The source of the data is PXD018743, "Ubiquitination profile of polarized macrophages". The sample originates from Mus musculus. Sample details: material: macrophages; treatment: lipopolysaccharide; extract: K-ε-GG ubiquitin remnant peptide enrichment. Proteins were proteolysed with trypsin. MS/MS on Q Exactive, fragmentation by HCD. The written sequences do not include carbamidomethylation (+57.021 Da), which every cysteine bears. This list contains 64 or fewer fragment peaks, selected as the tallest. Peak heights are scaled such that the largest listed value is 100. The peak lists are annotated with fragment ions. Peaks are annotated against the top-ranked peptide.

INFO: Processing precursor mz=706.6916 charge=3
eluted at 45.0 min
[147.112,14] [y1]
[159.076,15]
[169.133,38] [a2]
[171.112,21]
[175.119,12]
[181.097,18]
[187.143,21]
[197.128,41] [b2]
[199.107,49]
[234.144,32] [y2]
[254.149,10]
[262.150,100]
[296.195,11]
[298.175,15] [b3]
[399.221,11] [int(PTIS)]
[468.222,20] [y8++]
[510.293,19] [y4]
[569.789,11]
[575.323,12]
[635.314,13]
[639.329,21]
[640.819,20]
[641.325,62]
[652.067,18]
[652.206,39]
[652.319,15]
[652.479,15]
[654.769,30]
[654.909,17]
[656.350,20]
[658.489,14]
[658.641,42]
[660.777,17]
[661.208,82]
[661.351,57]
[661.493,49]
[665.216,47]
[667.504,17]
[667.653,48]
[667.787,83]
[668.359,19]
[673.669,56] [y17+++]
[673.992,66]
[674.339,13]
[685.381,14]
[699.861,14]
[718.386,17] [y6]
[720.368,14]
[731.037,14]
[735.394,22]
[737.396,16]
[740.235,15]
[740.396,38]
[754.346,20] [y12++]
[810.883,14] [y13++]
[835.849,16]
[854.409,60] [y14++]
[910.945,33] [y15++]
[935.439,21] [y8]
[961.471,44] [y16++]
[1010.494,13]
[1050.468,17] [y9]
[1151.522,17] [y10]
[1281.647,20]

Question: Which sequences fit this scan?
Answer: VPTISINK[+114.0429]TDGCHAYLSK
Est. probability: 99%
Next best: nothing close